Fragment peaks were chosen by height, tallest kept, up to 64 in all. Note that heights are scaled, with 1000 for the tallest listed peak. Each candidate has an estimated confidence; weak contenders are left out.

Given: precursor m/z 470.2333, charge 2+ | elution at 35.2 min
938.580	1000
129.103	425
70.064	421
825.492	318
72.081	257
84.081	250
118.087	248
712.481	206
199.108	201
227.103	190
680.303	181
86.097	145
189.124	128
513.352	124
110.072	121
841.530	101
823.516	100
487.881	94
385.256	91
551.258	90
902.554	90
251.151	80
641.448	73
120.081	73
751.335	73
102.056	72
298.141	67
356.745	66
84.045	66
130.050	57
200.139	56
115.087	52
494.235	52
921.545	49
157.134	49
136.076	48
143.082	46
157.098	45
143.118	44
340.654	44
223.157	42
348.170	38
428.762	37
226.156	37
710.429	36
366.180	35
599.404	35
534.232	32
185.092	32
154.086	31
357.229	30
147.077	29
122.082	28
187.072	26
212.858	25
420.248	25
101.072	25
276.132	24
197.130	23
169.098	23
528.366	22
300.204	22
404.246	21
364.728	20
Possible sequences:
  HLDQGEAAV [confident]
PTMs: none; Molecular formula: C39H62N12O15; Monoisotopic mass: 938.4458 Da; Backbone bonds with an ion: 7 of 8; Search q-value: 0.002; Protein's organism: Homo sapiens; Observed mass: 938.452 Da; Residues whose order the peaks leave open: H1-L2
Annotation:
938.580	1000 none
129.103	425 none
70.064	421 none
825.492	318 none
72.081	257 imm(V)
84.081	250 none
118.087	248 y1
712.481	206 none
199.108	201 none
227.103	190 none
680.303	181 b6
86.097	145 imm(L/I)
189.124	128 y2
513.352	124 none
110.072	121 imm(H)
841.530	101 none
823.516	100 none
487.881	94 none
385.256	91 none
551.258	90 b5
902.554	90 none
251.151	80 b2
641.448	73 none
120.081	73 none
751.335	73 b7
102.056	72 imm(E)
298.141	67 none
356.745	66 none
84.045	66 imm(E-H2O)
130.050	57 none
200.139	56 none
115.087	52 none
494.235	52 b4
921.545	49 none
157.134	49 none
136.076	48 none
143.082	46 none
157.098	45 none
143.118	44 none
340.654	44 b6++
223.157	42 a2
348.170	38 b3-H2O
428.762	37 none
226.156	37 none
710.429	36 none
366.180	35 b3
599.404	35 none
534.232	32 b5-NH3
185.092	32 none
154.086	31 none
357.229	30 none
147.077	29 none
122.082	28 none
187.072	26 none
212.858	25 none
420.248	25 none
101.072	25 imm(Q)
276.132	24 b5++
197.130	23 none
169.098	23 none
528.366	22 none
300.204	22 none
404.246	21 none
364.728	20 none

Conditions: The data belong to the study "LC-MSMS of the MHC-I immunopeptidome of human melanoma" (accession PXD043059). The sample was obtained from Homo sapiens. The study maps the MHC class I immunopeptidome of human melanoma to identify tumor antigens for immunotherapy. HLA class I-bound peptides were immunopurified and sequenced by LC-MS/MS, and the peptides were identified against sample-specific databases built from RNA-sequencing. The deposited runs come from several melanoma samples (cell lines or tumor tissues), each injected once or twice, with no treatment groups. Sample conditions: extract: MHC class I immunoprecipitated peptides. A protease was not used on the sample before the peptides were measured. Mass spectrometer used: orbitrap.